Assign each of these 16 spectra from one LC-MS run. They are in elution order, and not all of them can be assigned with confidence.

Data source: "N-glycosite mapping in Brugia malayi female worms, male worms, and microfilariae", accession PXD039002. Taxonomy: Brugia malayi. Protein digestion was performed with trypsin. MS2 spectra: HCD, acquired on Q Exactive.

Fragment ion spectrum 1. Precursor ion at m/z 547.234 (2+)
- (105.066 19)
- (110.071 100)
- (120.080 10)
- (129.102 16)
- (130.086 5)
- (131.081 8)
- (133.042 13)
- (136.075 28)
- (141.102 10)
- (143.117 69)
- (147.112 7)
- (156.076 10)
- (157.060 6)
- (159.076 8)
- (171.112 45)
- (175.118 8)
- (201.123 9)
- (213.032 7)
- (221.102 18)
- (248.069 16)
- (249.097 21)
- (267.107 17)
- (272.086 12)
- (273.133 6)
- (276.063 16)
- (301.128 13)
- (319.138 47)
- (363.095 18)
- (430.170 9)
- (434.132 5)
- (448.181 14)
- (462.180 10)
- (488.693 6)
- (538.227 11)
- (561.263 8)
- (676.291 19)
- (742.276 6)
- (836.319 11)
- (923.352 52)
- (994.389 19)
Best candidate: VASC(+57.02)DIEHY
Certainty: almost certain, 99%
Elemental formula: C46H68N12O17S
Cleavages seen: 7 of 8
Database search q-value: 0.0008
Peak assignments: 319.138: y2 | 448.181: y3 | 561.263: y4 | 676.291: y5 | 836.319: y6 | 923.352: y7 | 462.180: y7(2+) | 994.389: y8 | 171.112: b2 | 301.128: y2-18 | 430.170: y3-18 | 488.693: y8-18(2+) | 143.117: a2 | 538.227: p-18(2+) | 131.081: AS-28 internal | 159.076: AS internal | 248.069: SC(+57.02) internal | 249.097: EH-18 internal | 267.107: EH internal | 276.063: C(+57.02)D internal | 363.095: SC(+57.02)D internal | 434.132: ASC(+57.02)D internal | 110.071: imm. H | 133.042: imm. C(cam) | 136.075: imm. Y

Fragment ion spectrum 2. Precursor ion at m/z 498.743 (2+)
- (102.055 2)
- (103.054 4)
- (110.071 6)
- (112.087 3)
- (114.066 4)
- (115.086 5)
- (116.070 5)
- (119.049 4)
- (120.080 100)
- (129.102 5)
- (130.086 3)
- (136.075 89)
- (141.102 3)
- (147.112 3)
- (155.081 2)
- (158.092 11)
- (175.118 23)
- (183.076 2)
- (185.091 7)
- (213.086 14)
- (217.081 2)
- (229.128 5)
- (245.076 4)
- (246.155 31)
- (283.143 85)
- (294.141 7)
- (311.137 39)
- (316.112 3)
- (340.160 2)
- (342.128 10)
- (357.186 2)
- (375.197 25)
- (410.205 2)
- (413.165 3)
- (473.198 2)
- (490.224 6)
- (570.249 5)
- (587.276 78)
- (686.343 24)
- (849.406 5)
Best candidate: FYVPDEAR
Certainty: almost certain, 99%
Elemental formula: C46H65N11O14
Cleavages seen: 7 of 7
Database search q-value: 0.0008
Peak assignments: 175.118: y1 | 246.155: y2 | 375.197: y3 | 490.224: y4 | 587.276: y5 | 294.141: y5(2+) | 686.343: y6 | 849.406: y7 | 311.137: b2 | 410.205: b3 | 158.092: y1-17 | 229.128: y2-17 | 357.186: y3-18 | 473.198: y4-17 | 570.249: y5-17 | 283.143: a2 | 185.091: PD-28 internal | 213.086: PD internal | 217.081: DE-28 internal | 245.076: DE internal | 316.112: DEA internal | 342.128: PDE internal | 413.165: PDEA internal | 102.055: imm. E | 112.087: imm. R-17 | 120.080: imm. F | 136.075: imm. Y

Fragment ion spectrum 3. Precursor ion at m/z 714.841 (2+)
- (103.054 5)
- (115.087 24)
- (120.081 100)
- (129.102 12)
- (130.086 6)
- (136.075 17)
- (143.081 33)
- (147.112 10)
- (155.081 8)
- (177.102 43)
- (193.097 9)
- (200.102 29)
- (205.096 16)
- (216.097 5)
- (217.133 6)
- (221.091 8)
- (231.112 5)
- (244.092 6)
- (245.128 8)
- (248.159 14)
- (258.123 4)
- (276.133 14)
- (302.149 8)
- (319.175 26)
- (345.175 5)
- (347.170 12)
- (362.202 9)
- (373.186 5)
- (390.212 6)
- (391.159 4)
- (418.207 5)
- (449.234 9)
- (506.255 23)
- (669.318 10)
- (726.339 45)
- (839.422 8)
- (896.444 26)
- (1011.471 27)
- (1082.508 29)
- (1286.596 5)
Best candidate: AAGFADGLGYGSNTK
Certainty: almost certain, 99%
Elemental formula: C62H93N17O22
Cleavages seen: 13 of 14
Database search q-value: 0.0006
Peak assignments: 147.112: y1 | 248.159: y2 | 362.202: y3 | 449.234: y4 | 506.255: y5 | 669.318: y6 | 726.339: y7 | 839.422: y8 | 896.444: y9 | 1011.471: y10 | 1082.508: y11 | 1286.596: y13 | 143.081: b2 | 200.102: b3 | 347.170: b4 | 418.207: b5 | 129.102: y1-18 | 130.086: y1-17 | 345.175: y3-17 | 115.087: a2 | 319.175: a4 | 390.212: a5 | 177.102: GF-28 internal | 193.097: GY-28 internal | 205.096: GF internal | 216.097: NT internal | 221.091: GY internal | 244.092: ADG internal | 276.133: AGF internal | 391.159: GFAD internal | 120.081: imm. F | 136.075: imm. Y

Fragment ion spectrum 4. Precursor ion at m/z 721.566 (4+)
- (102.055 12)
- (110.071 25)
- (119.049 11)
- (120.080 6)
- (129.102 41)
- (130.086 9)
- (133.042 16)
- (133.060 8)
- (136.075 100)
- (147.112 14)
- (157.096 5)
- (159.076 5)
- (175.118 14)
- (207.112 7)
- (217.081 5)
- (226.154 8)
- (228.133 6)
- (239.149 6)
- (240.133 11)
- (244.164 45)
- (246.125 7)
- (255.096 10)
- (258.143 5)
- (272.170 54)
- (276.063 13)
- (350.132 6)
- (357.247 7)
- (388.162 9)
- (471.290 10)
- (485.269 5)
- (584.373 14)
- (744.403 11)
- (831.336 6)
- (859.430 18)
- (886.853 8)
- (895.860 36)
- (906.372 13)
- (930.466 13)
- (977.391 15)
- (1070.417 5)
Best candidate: KQIDEC(+57.02)SEGIHN(+0.98)C(+57.02)SEYADC(+57.02)INLPK with an M+2 precursor
Certainty: more likely than not, 80%
Competing matches: KQ(+0.98)IDEC(+57.02)SEGIHNC(+57.02)SEYADC(+57.02)INLPK with an M+2 precursor - less likely, 5%
Peak assignments, assuming the first: 147.112: y1 | 244.164: y2 | 357.247: y3 | 471.290: y4 | 584.373: y5 | 744.403: y6 | 859.430: y7 | 930.466: y8 | 485.269: b4 | 129.102: y1-18 | 130.086: y1-17 | 226.154: y2-18 | 239.149: b2-18 | 240.133: b2-17 | 120.080: b2-18(2+) | 217.081: SE internal | 228.133: IN internal | 276.063: N(+0.98)C(+57.02) internal | 350.132: YAD internal | 388.162: C(+57.02)IN internal | 102.055: imm. E | 110.071: imm. H | 133.042: imm. C(cam) | 136.075: imm. Y

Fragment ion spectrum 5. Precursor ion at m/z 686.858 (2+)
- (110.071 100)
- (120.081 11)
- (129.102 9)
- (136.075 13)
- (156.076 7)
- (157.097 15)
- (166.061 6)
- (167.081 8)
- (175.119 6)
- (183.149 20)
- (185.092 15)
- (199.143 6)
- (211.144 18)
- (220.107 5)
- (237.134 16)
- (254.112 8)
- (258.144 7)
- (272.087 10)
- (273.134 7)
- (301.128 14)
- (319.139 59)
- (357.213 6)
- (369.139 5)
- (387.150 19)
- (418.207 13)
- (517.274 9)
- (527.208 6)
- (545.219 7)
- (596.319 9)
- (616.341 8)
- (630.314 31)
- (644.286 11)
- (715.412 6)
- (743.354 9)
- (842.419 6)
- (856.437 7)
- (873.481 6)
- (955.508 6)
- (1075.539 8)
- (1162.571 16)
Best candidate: LPSSDSAVVVVHY
Certainty: almost certain, 99%
Elemental formula: C62H97N15O20
Cleavages seen: 10 of 12
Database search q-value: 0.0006
Peak assignments: 319.139: y2 | 418.207: y3 | 517.274: y4 | 616.341: y5 | 715.412: y6 | 873.481: y8 | 1075.539: y10 | 1162.571: y11 | 630.314: y12(2+) | 211.144: b2 | 856.437: b9 | 955.508: b10 | 596.319: b12(2+) | 301.128: y2-18 | 183.149: a2 | 157.097: PS-28 internal | 167.081: PS-18 internal | 185.092: PS internal | 199.143: VV internal | 237.134: VH internal | 258.144: SAV internal | 357.213: SAVV internal | 387.150: PSSD internal | 545.219: PSSDSA internal | 110.071: imm. H | 136.075: imm. Y

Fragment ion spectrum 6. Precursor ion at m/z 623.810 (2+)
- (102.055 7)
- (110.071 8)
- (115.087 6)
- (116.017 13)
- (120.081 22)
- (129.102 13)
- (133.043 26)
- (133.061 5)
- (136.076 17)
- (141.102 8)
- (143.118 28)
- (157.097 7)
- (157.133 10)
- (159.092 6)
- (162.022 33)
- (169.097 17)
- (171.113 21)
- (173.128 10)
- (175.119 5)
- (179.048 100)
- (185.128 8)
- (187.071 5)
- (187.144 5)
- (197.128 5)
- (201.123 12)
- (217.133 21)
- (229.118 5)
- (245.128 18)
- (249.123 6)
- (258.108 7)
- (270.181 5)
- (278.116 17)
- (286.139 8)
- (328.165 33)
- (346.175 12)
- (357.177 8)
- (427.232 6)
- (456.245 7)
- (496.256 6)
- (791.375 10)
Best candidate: AVVGEPAPFTVC(+57.02)
Certainty: highly likely, 85%
Elemental formula: C56H87N13O17S
Cleavages seen: 5 of 11
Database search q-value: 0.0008
Peak assignments: 179.048: y1 | 278.116: y2 | 791.375: y7 | 171.113: b2 | 270.181: b3 | 456.245: b5 | 143.118: a2 | 286.139: VGE internal | 328.165: PFT-18 internal | 346.175: PFT internal | 102.055: imm. E | 120.081: imm. F | 133.043: imm. C(cam)

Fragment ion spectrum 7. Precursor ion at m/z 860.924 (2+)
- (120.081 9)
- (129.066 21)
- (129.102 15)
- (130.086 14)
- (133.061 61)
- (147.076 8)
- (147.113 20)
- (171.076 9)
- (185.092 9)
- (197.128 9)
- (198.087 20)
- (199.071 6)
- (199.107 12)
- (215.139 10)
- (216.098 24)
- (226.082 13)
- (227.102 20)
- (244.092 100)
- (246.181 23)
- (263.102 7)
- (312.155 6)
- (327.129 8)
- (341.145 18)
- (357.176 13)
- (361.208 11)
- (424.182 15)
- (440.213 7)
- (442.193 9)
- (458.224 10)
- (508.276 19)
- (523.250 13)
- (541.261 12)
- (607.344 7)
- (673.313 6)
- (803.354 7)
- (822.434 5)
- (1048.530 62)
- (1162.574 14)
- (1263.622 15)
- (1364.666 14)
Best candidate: N(+0.98)QLTTNPENTVFDVK
Certainty: highly likely, 95%
Competing matches: NQ(+0.98)LTTNPENTVFDVK - less likely, 5%
The doubt is over which residue is modified.
Elemental formula: C74H117N19O28
Cleavages seen: 11 of 14
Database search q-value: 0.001
Peak assignments, assuming the first: 147.113: y1 | 246.181: y2 | 361.208: y3 | 508.276: y4 | 607.344: y5 | 822.434: y7 | 1048.530: y9 | 1162.574: y10 | 1263.622: y11 | 1364.666: y12 | 244.092: b2 | 357.176: b3 | 458.224: b4 | 673.313: b6 | 129.102: y1-18 | 130.086: y1-17 | 226.082: b2-18 | 440.213: b4-18 | 541.261: b5-18 | 216.098: a2 | 197.128: LT-18 internal | 199.107: PE-28 internal | 215.139: LT internal | 227.102: PE internal | 263.102: FD internal | 341.145: NPE internal | 442.193: TNPE internal | 120.081: imm. F

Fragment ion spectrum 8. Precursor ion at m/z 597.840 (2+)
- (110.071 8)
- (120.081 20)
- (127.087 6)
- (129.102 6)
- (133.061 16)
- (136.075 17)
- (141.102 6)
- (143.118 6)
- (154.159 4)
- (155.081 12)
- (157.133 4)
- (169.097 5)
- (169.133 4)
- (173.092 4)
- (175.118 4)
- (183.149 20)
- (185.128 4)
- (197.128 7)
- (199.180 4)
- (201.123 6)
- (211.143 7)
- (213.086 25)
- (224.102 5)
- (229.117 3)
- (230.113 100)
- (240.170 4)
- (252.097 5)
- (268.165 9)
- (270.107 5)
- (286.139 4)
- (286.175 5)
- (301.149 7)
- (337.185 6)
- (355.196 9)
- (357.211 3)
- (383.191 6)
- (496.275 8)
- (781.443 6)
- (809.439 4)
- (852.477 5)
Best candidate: IDGPIITALAPN
Certainty: almost certain, 99%
Elemental formula: C54H91N13O17
Cleavages seen: 8 of 11
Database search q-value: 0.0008
Peak assignments: 133.061: y1 | 230.113: y2 | 301.149: y3 | 229.117: b2 | 286.139: b3 | 383.191: b4 | 496.275: b5 | 781.443: b8 | 213.086: y2-17 | 201.123: a2 | 355.196: a4 | 127.087: GP-28 internal | 141.102: AP-28 internal | 155.081: GP internal | 157.133: AL-28 internal | 169.097: AP internal | 173.092: TA internal | 183.149: PI-28 internal | 185.128: AL internal | 211.143: PI internal | 268.165: GPI internal | 270.107: DGP internal | 286.175: ITA internal | 357.211: TALA internal

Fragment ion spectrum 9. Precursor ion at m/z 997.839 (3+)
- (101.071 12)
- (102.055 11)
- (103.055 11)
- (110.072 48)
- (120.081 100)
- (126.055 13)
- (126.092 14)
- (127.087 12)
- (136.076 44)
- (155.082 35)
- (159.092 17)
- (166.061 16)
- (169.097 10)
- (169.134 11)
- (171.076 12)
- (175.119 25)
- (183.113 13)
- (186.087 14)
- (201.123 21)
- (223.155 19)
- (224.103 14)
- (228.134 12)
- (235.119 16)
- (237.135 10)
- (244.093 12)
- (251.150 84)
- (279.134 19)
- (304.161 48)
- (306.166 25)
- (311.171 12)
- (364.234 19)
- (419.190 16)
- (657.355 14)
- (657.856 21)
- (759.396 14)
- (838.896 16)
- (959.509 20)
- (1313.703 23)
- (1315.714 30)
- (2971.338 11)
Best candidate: LHIQSTDYGSFLANEPGSITVQVIDER with an M+2 precursor
Certainty: highly likely, 90%
Elemental formula: C131H205N35O45
Cleavages seen: 8 of 26
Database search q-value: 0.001
Peak assignments: 175.119: y1 | 304.161: y2 | 419.190: y3 | 759.396: y6 | 959.509: y8 | 1313.703: y12 | 657.355: y12(2+) | 251.150: b2 | 364.234: b3 | 838.896: b15(2+) | 223.155: a2 | 127.087: PG-28 internal | 155.082: PG internal | 183.113: SI-18 internal | 186.087: AN internal | 201.123: SI internal | 228.134: VQ internal | 244.093: NE internal | 101.071: imm. Q | 102.055: imm. E | 110.072: imm. H | 120.081: imm. F | 136.076: imm. Y | 657.856: y12(2+) M+1

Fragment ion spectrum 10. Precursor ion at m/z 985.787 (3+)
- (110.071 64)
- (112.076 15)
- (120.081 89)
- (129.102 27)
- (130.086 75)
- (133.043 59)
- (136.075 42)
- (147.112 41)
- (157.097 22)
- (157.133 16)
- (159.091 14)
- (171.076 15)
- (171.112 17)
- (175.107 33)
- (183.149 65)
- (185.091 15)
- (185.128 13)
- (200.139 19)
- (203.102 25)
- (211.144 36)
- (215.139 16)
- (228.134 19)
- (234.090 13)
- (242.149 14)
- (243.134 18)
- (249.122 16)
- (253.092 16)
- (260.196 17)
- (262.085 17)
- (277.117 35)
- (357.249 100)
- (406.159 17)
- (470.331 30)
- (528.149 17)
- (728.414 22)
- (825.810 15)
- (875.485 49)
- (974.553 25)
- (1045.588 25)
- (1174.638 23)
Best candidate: TTC(+57.02)TYDDLHDC(+57.02)DVAIEAVFEELPLK with an M+1 precursor
Certainty: highly likely, 90%
Elemental formula: C128H196N30O46S2
Cleavages seen: 10 of 24
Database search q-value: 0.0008
Peak assignments: 147.112: y1 | 260.196: y2 | 357.249: y3 | 470.331: y4 | 728.414: y6 | 875.485: y7 | 974.553: y8 | 1045.588: y9 | 1174.638: y10 | 203.102: b2 | 129.102: y1-18 | 130.086: y1-17 | 185.091: b2-18 | 175.107: a2 | 157.133: AI-28 internal | 171.112: VA internal | 183.149: LP-28 internal | 185.128: AI internal | 211.144: LP internal | 215.139: IE-28 internal | 234.090: TC(+57.02)-28 internal | 243.134: IE internal | 249.122: FE-28 internal | 253.092: HD internal | 262.085: TC(+57.02) internal | 277.117: FE internal | 406.159: FEE internal | 528.149: HDC(+57.02)D internal | 110.071: imm. H | 120.081: imm. F | 133.043: imm. C(cam) | 136.075: imm. Y

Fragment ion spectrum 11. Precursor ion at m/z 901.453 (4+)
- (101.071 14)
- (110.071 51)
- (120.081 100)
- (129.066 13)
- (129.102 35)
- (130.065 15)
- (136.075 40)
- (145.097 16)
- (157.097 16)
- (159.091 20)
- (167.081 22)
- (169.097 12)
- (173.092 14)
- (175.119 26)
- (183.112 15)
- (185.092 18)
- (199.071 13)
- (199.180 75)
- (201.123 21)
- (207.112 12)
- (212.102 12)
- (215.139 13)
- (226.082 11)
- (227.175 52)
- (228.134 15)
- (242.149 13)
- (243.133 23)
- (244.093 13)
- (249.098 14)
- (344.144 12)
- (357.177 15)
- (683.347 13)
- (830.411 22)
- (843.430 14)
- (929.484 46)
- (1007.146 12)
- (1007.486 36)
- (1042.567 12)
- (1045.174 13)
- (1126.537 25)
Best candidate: LLIENPSFANDSTLQNMDKEDALIVFEEHIR with an M+1 precursor
Certainty: highly likely, 85%
Elemental formula: C158H249N41O53S
Cleavages seen: 8 of 30
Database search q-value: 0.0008
Peak assignments: 175.119: y1 | 683.347: y5 | 830.411: y6 | 929.484: y7 | 1042.567: y8 | 1007.146: y26(3+) | 1045.174: y27(3+) | 227.175: b2 | 199.180: a2 | 157.097: PS-28 internal | 167.081: PS-18 internal | 185.092: PS internal | 212.102: NP internal | 215.139: TL internal | 226.082: EN-18 internal | 242.149: LQ internal | 243.133: IE internal | 244.093: EN internal | 357.177: IEN internal | 101.071: imm. Q | 110.071: imm. H | 120.081: imm. F | 1007.486: y26(3+) M+1

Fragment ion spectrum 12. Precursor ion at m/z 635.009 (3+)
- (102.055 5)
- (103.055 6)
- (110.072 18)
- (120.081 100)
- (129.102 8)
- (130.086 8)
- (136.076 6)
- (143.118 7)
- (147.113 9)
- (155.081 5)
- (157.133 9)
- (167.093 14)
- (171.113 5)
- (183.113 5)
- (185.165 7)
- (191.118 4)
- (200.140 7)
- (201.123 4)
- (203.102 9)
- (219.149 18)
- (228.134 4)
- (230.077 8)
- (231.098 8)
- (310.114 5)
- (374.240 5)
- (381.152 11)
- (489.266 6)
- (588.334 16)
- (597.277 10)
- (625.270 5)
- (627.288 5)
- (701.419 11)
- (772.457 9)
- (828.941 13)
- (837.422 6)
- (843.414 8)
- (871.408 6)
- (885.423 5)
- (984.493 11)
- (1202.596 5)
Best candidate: FVADH(+57.02)PFLFAIVDNLK
Certainty: more likely than not, 70%
Peak assignments: 147.113: y1 | 374.240: y3 | 489.266: y4 | 588.334: y5 | 701.419: y6 | 772.457: y7 | 828.941: y14(2+) | 627.288: b5 | 871.408: b7 | 984.493: b8 | 1202.596: b10 | 129.102: y1-18 | 130.086: y1-17 | 219.149: a2 | 843.414: a7 | 143.118: VA-28 internal | 171.113: VA internal | 200.140: NL-28 internal | 228.134: NL internal | 230.077: DN internal | 310.114: DH(+57.02) internal | 381.152: ADH(+57.02) internal | 110.072: imm. H | 120.081: imm. F

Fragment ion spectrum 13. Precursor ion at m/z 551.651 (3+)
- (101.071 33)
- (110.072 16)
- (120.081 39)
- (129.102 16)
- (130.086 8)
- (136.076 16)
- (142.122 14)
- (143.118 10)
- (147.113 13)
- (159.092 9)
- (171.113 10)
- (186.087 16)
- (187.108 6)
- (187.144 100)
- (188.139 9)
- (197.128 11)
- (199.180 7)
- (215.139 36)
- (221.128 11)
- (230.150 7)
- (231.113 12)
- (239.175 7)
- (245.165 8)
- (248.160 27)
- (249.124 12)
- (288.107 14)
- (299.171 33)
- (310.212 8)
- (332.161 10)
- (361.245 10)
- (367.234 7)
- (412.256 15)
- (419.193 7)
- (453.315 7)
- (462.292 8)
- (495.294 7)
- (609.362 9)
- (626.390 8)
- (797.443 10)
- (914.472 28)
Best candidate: TIIGQLIN(+0.98)STFTITK with an M+2 precursor
Certainty: highly likely, 90%
Elemental formula: C75H127N17O24
Cleavages seen: 8 of 14
Peak assignments: 147.113: y1 | 248.160: y2 | 361.245: y3 | 462.292: y4 | 609.362: y5 | 797.443: y7 | 215.139: b2 | 626.390: b6 | 129.102: y1-18 | 130.086: y1-17 | 230.150: y2-18 | 197.128: b2-18 | 310.212: b3-18 | 367.234: b4-18 | 495.294: b5-18 | 187.144: a2 | 143.118: IG-28 internal | 171.113: IG internal | 186.087: GQ internal | 221.128: TF-28 internal | 231.113: TF-18 internal | 249.124: TF internal | 299.171: IGQ internal | 412.256: IIGQ internal | 101.071: imm. Q | 120.081: imm. F

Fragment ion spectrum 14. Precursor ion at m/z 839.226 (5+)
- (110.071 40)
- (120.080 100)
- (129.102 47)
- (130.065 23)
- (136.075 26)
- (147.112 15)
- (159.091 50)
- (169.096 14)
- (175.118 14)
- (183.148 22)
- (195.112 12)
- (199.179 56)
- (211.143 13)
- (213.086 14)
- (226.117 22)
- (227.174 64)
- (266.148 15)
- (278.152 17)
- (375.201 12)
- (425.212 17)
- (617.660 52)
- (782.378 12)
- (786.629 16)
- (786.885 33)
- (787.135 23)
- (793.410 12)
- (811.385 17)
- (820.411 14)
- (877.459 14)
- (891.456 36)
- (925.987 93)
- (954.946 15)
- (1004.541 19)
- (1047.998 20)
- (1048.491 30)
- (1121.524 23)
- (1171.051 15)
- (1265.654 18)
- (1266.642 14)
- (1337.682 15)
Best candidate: IKFEFPQMSAVKEDEEWFVPPAPILSGAHVTGIDSYR with an M+1 precursor
Certainty: highly likely, 90%
Elemental formula: C194H288N46O56S
Cleavages seen: 9 of 36
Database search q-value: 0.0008
Peak assignments: 175.118: y1 | 425.212: y3 | 811.385: y7 | 793.410: y15(2+) | 877.459: y17(2+) | 925.987: y18(2+) | 617.660: y18(3+) | 954.946: b16(2+) | 1047.998: b17(2+) | 1121.524: b18(2+) | 1171.051: b19(2+) | 820.411: y16-17(2+) | 169.096: PA internal | 183.148: PI-28 internal | 195.112: PP internal | 199.179: IL-28 internal | 211.143: PI internal | 226.117: PQ internal | 227.174: IL internal | 266.148: PPA internal | 110.071: imm. H | 120.080: imm. F | 136.075: imm. Y | 159.091: imm. W | 1048.491: b17(2+) M+1

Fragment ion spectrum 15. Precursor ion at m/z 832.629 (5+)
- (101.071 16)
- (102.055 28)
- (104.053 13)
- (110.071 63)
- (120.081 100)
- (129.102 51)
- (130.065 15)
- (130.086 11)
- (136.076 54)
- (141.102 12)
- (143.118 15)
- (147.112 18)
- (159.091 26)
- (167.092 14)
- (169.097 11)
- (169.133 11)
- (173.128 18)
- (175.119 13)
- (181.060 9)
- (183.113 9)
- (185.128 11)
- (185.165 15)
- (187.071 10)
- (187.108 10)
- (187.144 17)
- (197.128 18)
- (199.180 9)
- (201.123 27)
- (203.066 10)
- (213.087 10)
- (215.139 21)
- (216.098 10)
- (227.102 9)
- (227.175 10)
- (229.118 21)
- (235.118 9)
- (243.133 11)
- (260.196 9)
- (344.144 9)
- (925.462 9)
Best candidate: IDDLMNVSGHLLSTAEIESALVSDNDVVEAAVVAAPHDIK with an M+1 precursor
Certainty: about even, 55%
Peak assignments: 147.112: y1 | 260.196: y2 | 925.462: y18(2+) | 229.118: b2 | 344.144: b3 | 129.102: y1-18 | 130.086: y1-17 | 201.123: a2 | 102.055: imm. E | 104.053: imm. M | 110.071: imm. H

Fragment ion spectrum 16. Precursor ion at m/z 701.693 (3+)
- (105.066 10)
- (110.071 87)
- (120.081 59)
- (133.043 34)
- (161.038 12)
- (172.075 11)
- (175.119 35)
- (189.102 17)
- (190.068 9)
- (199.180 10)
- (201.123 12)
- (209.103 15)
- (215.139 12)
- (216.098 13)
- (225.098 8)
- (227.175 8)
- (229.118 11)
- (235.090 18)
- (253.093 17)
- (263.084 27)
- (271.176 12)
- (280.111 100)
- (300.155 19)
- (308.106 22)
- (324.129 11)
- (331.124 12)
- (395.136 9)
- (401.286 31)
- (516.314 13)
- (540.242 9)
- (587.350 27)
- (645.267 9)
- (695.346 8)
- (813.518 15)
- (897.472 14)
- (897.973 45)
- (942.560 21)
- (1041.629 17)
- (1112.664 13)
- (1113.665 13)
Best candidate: C(+57.02)FSQDVDHAVEILADILR with an M+2 precursor
Certainty: highly likely, 90%
Elemental formula: C91H145N25O30S
Cleavages seen: 10 of 17
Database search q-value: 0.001
Peak assignments: 175.119: y1 | 401.286: y3 | 516.314: y4 | 587.350: y5 | 813.518: y7 | 942.560: y8 | 1041.629: y9 | 1112.664: y10 | 897.472: y16(2+) | 308.106: b2 | 395.136: b3 | 271.176: y2-17 | 133.043: a1 | 280.111: a2 | 695.346: p-17(3+) | 199.180: IL-28 internal | 201.123: VE-28 internal | 209.103: HA internal | 216.098: SQ internal | 225.098: DH-28 internal | 227.175: IL internal | 229.118: VE internal | 253.093: DH internal | 300.155: AVE internal | 324.129: DHA internal | 331.124: SQD internal | 110.071: imm. H | 120.081: imm. F | 897.973: y16(2+) M+1 | 1113.665: y10 M+1